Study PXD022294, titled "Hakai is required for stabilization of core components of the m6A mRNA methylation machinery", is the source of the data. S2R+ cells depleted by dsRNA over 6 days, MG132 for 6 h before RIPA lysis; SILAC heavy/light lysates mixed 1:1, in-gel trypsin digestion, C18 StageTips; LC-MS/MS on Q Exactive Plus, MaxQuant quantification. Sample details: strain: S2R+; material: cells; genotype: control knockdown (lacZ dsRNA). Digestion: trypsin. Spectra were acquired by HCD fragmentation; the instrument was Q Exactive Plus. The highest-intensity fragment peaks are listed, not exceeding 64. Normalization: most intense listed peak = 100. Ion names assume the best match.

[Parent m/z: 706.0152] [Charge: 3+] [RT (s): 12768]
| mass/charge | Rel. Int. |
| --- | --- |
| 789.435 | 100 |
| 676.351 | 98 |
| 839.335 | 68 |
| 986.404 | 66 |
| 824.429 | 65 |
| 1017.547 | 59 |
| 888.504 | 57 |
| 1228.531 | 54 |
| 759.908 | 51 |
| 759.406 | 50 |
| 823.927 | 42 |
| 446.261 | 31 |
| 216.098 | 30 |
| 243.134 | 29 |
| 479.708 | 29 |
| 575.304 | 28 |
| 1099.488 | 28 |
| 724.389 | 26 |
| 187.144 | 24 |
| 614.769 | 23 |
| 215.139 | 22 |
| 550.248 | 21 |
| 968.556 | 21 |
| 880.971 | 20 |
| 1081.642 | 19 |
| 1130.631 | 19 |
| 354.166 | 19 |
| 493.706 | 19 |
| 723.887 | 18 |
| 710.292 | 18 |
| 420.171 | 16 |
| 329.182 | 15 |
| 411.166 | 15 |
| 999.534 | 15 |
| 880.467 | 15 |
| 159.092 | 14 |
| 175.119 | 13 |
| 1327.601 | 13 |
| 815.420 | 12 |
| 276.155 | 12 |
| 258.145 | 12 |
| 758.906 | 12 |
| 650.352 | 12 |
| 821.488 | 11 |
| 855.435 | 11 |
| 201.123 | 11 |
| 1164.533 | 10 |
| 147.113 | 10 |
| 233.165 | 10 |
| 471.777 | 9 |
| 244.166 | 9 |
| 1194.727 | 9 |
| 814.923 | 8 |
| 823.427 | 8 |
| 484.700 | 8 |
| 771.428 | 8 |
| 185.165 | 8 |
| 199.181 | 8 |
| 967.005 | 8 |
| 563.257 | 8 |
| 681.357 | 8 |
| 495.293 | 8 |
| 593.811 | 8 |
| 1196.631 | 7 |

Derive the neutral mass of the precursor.
Multiplying (m/z − 1.00728) by 3 gives a neutral mass of 2115.024 Da.

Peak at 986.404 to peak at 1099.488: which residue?
Gap 113.084: leucine or isoleucine (L/I), residue mass 113.084.

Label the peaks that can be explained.
147.113 -> y1; 276.155 -> y2; 446.261 -> y4; 575.304 -> y5; 676.351 -> y6; 789.435 -> y7; 888.504 -> y8; 1017.547 -> y9; 1130.631 -> y10; 563.257 -> b4; 710.292 -> b5; 839.335 -> b6; 420.171 -> b6 2+; 986.404 -> b7; 493.706 -> b7 2+; 1099.488 -> b8; 550.248 -> b8 2+; 1228.531 -> b9; 614.769 -> b9 2+; 1327.601 -> b10; 258.145 -> y2-H2O; 771.428 -> y7-H2O; 999.534 -> y9-H2O; 411.166 -> b6-H2O 2+; 484.700 -> b7-H2O 2+; 1164.533 -> b9-CH4SO; 187.144 -> int. LT-CO; 215.139 -> int. LT; 243.134 -> int. LE

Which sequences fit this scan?
ERNYM[Oxidation]EFLEVLTEGLEK
Certainty: high, 99%